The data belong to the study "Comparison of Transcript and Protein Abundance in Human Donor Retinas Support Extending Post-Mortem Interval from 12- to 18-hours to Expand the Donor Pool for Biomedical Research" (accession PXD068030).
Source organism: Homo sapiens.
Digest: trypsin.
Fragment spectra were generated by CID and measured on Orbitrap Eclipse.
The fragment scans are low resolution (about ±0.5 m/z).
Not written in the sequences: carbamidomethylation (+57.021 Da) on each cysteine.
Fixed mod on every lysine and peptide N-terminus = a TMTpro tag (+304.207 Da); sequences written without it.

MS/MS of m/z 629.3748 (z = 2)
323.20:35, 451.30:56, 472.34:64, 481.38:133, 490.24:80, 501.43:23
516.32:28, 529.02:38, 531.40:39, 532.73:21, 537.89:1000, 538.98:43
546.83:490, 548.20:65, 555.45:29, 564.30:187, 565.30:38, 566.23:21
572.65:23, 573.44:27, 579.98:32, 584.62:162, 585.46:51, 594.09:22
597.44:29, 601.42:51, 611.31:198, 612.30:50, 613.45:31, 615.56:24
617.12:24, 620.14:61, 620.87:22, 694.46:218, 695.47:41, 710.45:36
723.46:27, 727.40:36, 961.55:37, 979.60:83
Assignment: ILYPSTLF (likely, 65%)
Marked peaks: 531.40 b2; 564.30 y5; 565.30 y5 13C; 694.46 b3; 695.47 b3 13C; 727.40 y6; 961.55 b6-H2O; 979.60 b6